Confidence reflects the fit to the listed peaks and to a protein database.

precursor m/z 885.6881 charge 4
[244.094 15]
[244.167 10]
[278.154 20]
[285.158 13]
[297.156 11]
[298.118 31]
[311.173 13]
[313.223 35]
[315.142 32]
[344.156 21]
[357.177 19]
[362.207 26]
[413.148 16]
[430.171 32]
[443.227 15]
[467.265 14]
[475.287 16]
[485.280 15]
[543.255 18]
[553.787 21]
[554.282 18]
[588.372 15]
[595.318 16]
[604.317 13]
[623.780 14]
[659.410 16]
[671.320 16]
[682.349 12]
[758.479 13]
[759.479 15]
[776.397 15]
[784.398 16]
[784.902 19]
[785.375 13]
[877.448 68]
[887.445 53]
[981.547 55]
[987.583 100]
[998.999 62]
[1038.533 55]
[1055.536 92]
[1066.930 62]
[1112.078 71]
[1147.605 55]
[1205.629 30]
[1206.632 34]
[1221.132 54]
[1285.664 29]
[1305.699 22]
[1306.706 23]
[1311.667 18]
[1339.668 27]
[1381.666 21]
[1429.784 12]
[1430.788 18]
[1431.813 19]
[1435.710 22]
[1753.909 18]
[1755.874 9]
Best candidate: WQDIQNDAQFAIINEPFKTEANKGNFLEMK [0.90]
Modified residues: none
Theoretical neutral mass: 3538.7191 Da
Error: +1.2 ppm
Intensity explained: 41%
Species: Mus musculus
Precursor neutral mass: 3538.723 Da
Order taken from the database: W1-Q2, N6-Q9, N14-E15, P16-K18, T19-E28, M29-K30
Matched peaks: [(278.15, "y(2)"), (1381.67, "y(12)"), (1753.91, "y(15)"), (877.45, "y(15)++"), (999.00, "y(17)++"), (1055.54, "y(18)++"), (1112.08, "y(19)++"), (1147.61, "y(20)++"), (1221.13, "y(21)++"), (315.14, "b(2)"), (430.17, "b(3)"), (543.26, "b(4)"), (671.32, "b(5)"), (682.35, "y(12)-H2O++"), (1311.67, "y(23)-H2O++"), (298.12, "b(2)-NH3"), (413.15, "b(3)-NH3"), (357.18, "int(QDI)"), (443.23, "int(EANK)")]
Further peaks fit a co-eluting peptide: ALSSHVSQQVSVSQQVSAAVALLSQK, 3+, precursor 884.82. Ions: y(4) 475.29, y(5) 588.37, b(6) 595.32, y(6) 659.41, y(7) 758.48, y(10) 987.58

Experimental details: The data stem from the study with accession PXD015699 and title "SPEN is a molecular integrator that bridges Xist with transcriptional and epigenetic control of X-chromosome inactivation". Sample: Mus musculus. Experimental condition: material: nuclear extract; extract: GFP-trap immunoprecipitate. The digesting enzyme was trypsin. For these measurements the instrument was Q Exactive HF-X and fragmentation was done by HCD.